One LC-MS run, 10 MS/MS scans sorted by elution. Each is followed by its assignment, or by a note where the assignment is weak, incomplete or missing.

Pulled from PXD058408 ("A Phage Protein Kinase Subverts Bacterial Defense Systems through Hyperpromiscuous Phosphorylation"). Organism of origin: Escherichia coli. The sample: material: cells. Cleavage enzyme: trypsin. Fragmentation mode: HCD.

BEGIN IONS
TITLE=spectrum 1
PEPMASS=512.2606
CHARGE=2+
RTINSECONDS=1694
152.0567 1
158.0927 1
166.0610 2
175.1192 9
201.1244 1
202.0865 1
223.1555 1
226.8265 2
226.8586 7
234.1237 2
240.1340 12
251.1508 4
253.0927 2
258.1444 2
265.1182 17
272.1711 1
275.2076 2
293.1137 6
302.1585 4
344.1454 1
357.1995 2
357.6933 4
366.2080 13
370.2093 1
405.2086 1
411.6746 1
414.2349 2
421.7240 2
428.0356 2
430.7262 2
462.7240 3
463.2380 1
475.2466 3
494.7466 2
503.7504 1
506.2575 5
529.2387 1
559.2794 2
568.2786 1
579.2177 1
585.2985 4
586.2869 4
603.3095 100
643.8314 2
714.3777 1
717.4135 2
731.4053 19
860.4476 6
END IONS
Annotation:
mz,ion
175.1192,y1 +R
405.2086,y3 +TE
506.2575,y4 +T
603.3095,y5 +P
302.1585,y5^2
731.4053,y6 +K
366.2080,y6^2
860.4476,y7 +E
430.7262,y7^2
293.1137,b2 +YE
158.0927,y1-17
585.2985,y5-18
586.2869,y5-17
714.3777,y6-17
357.1995,y6-18^2
357.6933,y6-17^2
421.7240,y7-18^2
265.1182,a2
503.7504,precursor-17^2
240.1340,int(EK-18)
258.1444,int(EK)
Peptide call: YEKPTTER
Probability: 99%
Modified residues: none | Share of listed intensity explained: 80% | Bond coverage: 6 of 7 | Protein: Small ribosomal subunit protein bS21 (rpsU, P68681) | Order taken from the database: T6-E7

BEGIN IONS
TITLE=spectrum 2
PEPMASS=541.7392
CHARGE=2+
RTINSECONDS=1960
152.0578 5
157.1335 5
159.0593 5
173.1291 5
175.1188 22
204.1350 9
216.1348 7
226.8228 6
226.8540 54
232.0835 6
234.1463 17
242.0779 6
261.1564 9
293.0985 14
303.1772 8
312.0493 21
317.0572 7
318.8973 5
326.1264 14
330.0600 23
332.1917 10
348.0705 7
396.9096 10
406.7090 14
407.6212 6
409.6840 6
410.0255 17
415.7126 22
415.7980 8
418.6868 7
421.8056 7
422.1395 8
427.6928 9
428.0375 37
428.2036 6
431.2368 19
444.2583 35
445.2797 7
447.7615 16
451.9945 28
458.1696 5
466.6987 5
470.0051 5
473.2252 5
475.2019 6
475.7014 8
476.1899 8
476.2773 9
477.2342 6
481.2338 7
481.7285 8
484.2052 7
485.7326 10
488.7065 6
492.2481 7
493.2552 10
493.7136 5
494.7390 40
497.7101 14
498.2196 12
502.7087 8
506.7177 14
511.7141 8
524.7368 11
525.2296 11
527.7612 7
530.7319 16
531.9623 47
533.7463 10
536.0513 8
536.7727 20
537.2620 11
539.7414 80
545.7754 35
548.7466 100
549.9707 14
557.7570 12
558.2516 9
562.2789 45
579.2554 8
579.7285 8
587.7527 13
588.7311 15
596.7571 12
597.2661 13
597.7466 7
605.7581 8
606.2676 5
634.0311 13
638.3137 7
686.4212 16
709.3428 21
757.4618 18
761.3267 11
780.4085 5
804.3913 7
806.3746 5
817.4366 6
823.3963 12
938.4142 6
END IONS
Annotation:
mz,ion
175.1188,y1 +R
303.1772,y2 +Q
431.2368,y3 +Q
562.2789,y4 +M
709.3428,y5 +F
823.3963,y6 +N
938.4142,y7 +D
242.0779,b3-18
Peptide call: GSDNFMQQR
Probability: 90%
Modified residues: none | Share of listed intensity explained: 10% | Bond coverage: 7 of 8 | Protein: Outer membrane porin C (ompC, Q8XE41) | Order taken from the database: G1-S2

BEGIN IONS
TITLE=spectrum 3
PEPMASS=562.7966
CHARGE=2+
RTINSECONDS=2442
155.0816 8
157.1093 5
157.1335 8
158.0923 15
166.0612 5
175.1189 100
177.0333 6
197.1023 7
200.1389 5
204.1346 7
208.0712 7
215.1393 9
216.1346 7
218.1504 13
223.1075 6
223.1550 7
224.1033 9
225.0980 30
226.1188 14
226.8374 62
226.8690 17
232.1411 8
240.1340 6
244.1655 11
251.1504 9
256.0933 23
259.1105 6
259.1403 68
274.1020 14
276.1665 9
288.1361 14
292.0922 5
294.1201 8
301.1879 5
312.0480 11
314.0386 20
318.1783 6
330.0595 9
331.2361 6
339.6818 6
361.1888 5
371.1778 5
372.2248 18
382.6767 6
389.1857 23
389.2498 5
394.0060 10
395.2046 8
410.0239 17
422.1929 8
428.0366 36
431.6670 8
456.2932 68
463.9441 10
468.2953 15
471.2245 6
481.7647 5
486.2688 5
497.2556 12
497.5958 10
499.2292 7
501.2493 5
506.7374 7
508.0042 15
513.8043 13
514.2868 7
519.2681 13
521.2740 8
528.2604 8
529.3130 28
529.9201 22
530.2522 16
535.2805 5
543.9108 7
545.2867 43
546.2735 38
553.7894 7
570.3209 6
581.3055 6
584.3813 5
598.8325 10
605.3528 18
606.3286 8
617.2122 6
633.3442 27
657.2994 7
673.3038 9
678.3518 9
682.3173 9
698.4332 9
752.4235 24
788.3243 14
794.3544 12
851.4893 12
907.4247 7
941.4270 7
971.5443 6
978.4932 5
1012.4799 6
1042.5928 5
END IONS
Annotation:
mz,ion
218.1504,y2 +AK
331.2361,y3 +L
468.2953,y4 +H
605.3528,y5 +H
752.4235,y6 +F
851.4893,y7 +V
274.1020,b3 +GSE
657.2994,b6 +VFH
794.3544,b7 +H
907.4247,b8 +L
978.4932,b9 +A
200.1389,y2-18
481.7647,y8-18^2
256.0933,b3-18
553.7894,precursor-18^2
Peptide call: GSEVFHHLAK
Probability: 90%
Modified residues: none | Share of listed intensity explained: 13% | Bond coverage: 7 of 9 | Protein: Enolase (eno, P0A6Q1) | Order taken from the database: G1-E3

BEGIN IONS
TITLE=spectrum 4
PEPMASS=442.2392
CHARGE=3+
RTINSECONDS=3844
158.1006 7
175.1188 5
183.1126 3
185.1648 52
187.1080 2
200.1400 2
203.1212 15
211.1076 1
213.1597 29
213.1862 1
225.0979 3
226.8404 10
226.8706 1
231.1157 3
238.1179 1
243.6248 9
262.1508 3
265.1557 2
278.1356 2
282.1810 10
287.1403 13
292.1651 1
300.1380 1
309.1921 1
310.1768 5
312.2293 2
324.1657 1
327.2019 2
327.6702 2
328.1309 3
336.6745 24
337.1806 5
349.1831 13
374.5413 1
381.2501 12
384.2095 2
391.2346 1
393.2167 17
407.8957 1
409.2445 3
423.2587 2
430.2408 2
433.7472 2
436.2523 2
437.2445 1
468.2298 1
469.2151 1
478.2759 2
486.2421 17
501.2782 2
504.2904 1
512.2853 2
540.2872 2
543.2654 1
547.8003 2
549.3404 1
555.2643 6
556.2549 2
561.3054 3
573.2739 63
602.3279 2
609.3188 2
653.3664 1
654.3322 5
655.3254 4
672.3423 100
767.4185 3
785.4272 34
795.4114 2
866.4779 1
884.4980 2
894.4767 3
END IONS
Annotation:
mz,ion
175.1188,y1 +R
262.1508,y2 +S
349.1831,y3 +S
486.2421,y4 +H
243.6248,y4^2
573.2739,y5 +S
287.1403,y5^2
672.3423,y6 +V
336.6745,y6^2
785.4272,y7 +I
393.2167,y7^2
884.4980,y8 +V
547.8003,y10^2 +N(-nh3)L
231.1157,b2 +MV
328.1309,b3 +N(-nh3)
540.2872,b5 +LV
653.3664,b6 +I
468.2298,y4-18
469.2151,y4-17
555.2643,y5-18
278.1356,y5-18^2
654.3322,y6-18
327.6702,y6-18^2
767.4185,y7-18
384.2095,y7-18^2
866.4779,y8-18
433.7472,y8-18^2
203.1212,a2
300.1380,a3
183.1126,int(N(-nh3)L-28)
185.1648,int(LV-28)
187.1080,int(VS)
211.1076,int(N(-nh3)L)
213.1597,int(LV)
225.0979,int(SH)
310.1768,int(VN(-nh3)L)
312.2293,int(VIV)
324.1657,int(VSH)
409.2445,int(VN(-nh3)LV)
423.2587,int(N(-nh3)LVI)
Peptide call: MVN(-nh3)LVIVSHSSR
Probability: 75%

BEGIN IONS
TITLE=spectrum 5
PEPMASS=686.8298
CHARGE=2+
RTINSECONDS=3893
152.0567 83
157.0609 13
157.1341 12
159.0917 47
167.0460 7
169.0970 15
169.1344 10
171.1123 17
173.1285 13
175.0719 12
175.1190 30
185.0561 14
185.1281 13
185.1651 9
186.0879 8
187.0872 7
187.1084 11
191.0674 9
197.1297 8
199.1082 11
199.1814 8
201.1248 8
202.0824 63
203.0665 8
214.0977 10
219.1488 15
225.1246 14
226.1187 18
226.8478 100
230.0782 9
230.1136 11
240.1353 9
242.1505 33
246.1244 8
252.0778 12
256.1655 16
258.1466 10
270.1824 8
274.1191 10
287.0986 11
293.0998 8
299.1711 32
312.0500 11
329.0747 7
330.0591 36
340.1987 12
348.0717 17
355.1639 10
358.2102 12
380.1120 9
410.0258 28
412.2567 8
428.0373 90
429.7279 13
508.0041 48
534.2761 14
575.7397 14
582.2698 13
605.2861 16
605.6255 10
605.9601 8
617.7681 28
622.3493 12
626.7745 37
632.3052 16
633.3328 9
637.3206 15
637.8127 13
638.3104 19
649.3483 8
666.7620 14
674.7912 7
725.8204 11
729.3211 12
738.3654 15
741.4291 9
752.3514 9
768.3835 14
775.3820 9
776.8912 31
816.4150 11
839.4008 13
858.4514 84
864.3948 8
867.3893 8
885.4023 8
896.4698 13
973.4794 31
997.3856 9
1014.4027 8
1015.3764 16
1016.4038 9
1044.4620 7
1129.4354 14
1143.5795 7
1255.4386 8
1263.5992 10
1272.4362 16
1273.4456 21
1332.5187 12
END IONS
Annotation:
mz,ion
175.1190,y1 +R
534.2761,y4 +MVE
633.3328,y5 +V
858.4514,y7 +PQ
429.7279,y7^2
973.4794,y8 +D
1143.5795,y10 +GI
230.0782,b2 +NN(deam)
287.0986,b3 +G
839.4008,b8
202.0824,a2
Peptide call: NN(deam)GIDPQVMVER
Probability: 85%
Alternatives: N(deam)NGIDPQVMVER (15%)
The doubt is over which residue is modified.
Modified residues: deamidation on N2 | Share of listed intensity explained: 16% | Bond coverage: 7 of 11 | Protein: Leucine--tRNA ligase (leuS, Q8XBN8) | Order taken from the database: N1-N2, P6-Q7, M9-E11

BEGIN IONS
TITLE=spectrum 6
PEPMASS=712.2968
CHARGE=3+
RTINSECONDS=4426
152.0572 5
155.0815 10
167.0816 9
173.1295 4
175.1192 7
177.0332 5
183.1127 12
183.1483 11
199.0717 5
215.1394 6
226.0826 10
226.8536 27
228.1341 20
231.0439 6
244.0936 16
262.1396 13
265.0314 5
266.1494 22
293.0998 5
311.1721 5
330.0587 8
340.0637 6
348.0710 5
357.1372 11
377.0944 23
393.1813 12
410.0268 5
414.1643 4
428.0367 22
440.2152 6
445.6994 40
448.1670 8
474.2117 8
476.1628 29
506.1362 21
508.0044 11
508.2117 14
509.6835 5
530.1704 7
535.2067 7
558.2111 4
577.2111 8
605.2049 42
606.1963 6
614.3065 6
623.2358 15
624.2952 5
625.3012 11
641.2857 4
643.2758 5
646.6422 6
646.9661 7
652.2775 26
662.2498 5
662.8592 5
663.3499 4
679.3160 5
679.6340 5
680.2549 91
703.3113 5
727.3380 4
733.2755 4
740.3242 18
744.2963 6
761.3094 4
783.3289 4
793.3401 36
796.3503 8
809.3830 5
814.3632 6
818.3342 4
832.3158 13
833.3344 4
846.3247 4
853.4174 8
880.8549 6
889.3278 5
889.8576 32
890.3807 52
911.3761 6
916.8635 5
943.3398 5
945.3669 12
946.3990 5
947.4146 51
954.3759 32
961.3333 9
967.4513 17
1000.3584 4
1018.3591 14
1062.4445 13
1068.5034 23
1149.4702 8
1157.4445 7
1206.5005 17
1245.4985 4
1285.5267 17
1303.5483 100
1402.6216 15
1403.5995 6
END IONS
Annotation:
mz,ion
262.1396,y2 +DK
393.1813,y3 +M
508.2117,y4 +D
623.2358,y5 +D
680.2549,y6 +G
793.3401,y7 +L
445.6994,y8^2 +P
947.4146,y9 +G
474.2117,y9^2
1062.4445,y10 +D
1149.4702,y11 +S
1206.5005,y12 +G
1303.5483,y13 +P
652.2775,y13^2
1402.6216,y14 +V
954.3759,y16^2 +PC(gsh)
228.1341,b3 +AGV
1245.4985,b11
662.2498,y6-18
1285.5267,y13-18
643.2758,y13-18^2
945.3669,y16-18^2
911.3761,b7-18
155.0815,int(PG)
414.1643,int(PGSDG)
506.1362,int(PC(gsh))
605.2049,int(VPC(gsh))
Peptide call: AGVPC(gsh)VPGSDGPLGDDMDK
Probability: 85%
Modified residues: glutathionylation on C5 | Share of listed intensity explained: 49% | Bond coverage: 14 of 18 | Protein: Biotin carboxylase (accC, Q8X9B6) | Order taken from the database: A1-V3, P4-C5, D18-K19

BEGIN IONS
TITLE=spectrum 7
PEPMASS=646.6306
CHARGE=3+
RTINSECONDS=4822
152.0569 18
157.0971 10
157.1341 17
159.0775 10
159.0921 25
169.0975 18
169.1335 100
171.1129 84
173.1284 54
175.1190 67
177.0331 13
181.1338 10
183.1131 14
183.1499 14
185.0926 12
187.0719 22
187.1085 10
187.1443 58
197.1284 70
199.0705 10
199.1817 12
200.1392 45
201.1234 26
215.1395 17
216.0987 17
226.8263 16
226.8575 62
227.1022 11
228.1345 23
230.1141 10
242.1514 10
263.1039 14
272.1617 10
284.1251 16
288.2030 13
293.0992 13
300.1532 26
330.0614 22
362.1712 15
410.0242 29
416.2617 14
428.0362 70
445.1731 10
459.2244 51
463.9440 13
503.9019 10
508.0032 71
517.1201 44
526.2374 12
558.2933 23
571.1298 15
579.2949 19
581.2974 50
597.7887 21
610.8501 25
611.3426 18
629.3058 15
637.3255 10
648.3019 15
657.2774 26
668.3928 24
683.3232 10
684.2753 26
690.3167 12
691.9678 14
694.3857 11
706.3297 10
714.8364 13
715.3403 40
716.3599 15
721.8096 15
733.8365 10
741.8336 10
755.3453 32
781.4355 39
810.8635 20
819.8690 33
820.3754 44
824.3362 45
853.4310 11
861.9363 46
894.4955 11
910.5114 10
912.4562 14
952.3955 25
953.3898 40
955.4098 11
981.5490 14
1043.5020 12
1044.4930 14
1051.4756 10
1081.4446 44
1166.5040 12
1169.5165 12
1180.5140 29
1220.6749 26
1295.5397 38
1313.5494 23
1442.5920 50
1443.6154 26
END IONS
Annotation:
mz,ion
175.1190,y1 +R
288.2030,y2 +I
416.2617,y3 +Q
824.3362,y4 +C(gsh)
953.3898,y5 +E
1081.4446,y6 +Q
1180.5140,y7 +V
1295.5397,y8 +D
1442.5920,y9 +F
721.8096,y9^2
819.8690,y11^2 +PV
171.1129,b2 +LG
300.1532,b3 +E
810.8635,y11-18^2
272.1617,a3
284.1251,int(GEP)
362.1712,int(VFD)
459.2244,int(PVFD)
558.2933,int(PVFDV)
820.3754,y11^2+i
Peptide call: LGEPVFDVQEC(gsh)QIR
Probability: 90%
Modified residues: glutathionylation on C11 | Share of listed intensity explained: 27% | Bond coverage: 11 of 13 | Protein: DNA-directed RNA polymerase subunit beta (rpoB, P0A8V4) | Order taken from the database: L1-G2, P4-V5

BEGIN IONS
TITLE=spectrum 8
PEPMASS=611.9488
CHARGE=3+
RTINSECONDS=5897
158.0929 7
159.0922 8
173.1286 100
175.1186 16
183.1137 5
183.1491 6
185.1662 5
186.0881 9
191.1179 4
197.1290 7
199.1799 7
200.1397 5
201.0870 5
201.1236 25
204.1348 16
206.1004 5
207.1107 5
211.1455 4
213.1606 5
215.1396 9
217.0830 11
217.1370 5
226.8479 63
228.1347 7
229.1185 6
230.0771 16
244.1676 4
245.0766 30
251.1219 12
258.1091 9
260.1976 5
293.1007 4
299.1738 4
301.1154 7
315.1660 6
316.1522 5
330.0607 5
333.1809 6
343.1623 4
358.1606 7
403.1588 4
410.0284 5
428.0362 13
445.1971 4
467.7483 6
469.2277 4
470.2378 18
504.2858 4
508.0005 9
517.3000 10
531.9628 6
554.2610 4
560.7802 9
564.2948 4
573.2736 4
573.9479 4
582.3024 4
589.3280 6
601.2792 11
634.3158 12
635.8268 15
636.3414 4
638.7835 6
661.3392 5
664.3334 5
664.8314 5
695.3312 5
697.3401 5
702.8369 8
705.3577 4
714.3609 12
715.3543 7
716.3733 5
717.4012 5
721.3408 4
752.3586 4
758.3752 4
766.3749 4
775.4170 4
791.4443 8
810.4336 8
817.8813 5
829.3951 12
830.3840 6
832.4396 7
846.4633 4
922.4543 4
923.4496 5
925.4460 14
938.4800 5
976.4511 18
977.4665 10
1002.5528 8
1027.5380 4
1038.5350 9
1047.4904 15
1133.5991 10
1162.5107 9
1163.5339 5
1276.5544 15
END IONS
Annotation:
mz,ion
204.1348,y2 +GK
333.1809,y3 +E
470.2378,y4 +H
601.2792,y5 +M
714.3609,y6 +L
829.3951,y7 +D
976.4511,y8 +F
1047.4904,y9 +A
1162.5107,y10 +D
1276.5544,y11 +N
638.7835,y11^2
695.3312,y12^2 +I
201.1236,b2 +SL
316.1522,b3 +D
445.1971,b4 +E
315.1660,y3-18
697.3401,y6-17
183.1137,b2-18
173.1286,a2
301.1154,int(NDA)
343.1623,int(IND)
358.1606,int(LDE)
Peptide call: SLDEINDAFDLMHEGK
Probability: 99%
Modified residues: none | Share of listed intensity explained: 34% | Bond coverage: 13 of 15 | Protein: S-(hydroxymethyl)glutathione dehydrogenase (frmA, Q8X5J4) | Order taken from the database: S1-L2, G15-K16

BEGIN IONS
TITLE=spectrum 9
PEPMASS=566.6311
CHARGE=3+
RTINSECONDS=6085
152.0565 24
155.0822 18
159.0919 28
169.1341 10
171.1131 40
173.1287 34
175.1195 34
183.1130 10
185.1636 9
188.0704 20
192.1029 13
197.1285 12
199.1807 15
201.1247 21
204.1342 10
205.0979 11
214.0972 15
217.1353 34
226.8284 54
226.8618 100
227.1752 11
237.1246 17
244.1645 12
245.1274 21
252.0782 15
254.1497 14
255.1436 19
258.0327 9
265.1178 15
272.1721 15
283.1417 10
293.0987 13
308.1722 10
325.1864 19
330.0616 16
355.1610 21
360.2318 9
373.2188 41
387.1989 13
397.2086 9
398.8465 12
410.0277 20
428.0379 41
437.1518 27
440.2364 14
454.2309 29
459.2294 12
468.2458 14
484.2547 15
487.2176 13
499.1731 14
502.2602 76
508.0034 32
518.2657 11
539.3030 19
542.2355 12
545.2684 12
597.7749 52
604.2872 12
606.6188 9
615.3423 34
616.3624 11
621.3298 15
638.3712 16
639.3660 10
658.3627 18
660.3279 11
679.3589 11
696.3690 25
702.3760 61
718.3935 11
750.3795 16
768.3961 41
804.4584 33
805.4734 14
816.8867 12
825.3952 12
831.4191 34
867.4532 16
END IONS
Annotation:
mz,ion
175.1195,y1 +R
272.1721,y2 +P
373.2188,y3 +T
502.2602,y4 +E
615.3423,y5 +L
308.1722,y5^2
702.3760,y6 +S
831.4191,y7 +E
265.1178,b2 +YT
621.3298,b5 +VKE
768.3961,b6 +F
867.4532,b7 +V
255.1436,y2-17
484.2547,y4-18
604.2872,b5-17
750.3795,b6-18
237.1246,a2
Peptide call: YTVKEFVESLETPR
Probability: 99%
Modified residues: none | Share of listed intensity explained: 28% | Bond coverage: 10 of 13 | Protein: 6-phosphogluconate dehydrogenase, decarboxylating (gnd, P00350) | Order taken from the database: Y1-T2, V3-E5

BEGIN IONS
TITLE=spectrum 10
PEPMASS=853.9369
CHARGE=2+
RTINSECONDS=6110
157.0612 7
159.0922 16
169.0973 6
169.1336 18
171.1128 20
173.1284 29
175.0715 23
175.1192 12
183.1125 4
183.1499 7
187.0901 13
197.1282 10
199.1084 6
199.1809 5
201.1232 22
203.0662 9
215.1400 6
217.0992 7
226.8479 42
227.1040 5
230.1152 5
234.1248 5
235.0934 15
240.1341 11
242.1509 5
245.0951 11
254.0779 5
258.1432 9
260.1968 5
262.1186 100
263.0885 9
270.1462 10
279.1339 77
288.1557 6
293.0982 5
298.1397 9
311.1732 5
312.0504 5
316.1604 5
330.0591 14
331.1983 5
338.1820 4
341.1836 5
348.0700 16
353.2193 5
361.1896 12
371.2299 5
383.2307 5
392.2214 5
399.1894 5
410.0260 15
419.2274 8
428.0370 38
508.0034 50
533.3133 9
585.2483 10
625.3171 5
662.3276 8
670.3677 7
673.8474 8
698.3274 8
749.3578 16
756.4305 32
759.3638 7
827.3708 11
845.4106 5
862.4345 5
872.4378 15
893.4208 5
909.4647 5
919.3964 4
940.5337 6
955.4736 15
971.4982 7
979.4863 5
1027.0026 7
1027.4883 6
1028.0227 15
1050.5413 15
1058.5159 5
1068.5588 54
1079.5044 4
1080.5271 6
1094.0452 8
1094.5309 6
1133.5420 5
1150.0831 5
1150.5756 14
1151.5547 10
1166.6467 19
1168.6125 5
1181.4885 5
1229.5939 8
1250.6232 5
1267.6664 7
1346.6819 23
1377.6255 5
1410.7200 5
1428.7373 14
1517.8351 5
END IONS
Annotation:
mz,ion
279.1339,y2 +PY
392.2214,y3 +L
1150.5756,y10
625.3171,y11^2 +V
1346.6819,y12 +P
673.8474,y12^2
262.1186,b2 +FN
361.1896,b3 +V
759.3638,b7
1058.5159,b10 +ADI
1428.7373,b13 +EKL
1133.5420,y10-17
245.0951,b2-17
1410.7200,b13-18
234.1248,a2
845.4106,precursor-17^2
311.1732,int(NVP)
353.2193,int(IEK-18)
371.2299,int(IEK)
383.2307,int(VPVS)
399.1894,int(PVSD)
585.2483,int(PVSDAD)
Peptide call: FNVPVSDADIEKLPY
Probability: 99%
Modified residues: none | Share of listed intensity explained: 28% | Bond coverage: 8 of 14 | Protein: Pyruvate dehydrogenase E1 component (aceE, P0AFG9) | Order taken from the database: F1-N2, S6-D7, A8-I10, E11-K12, P14-Y15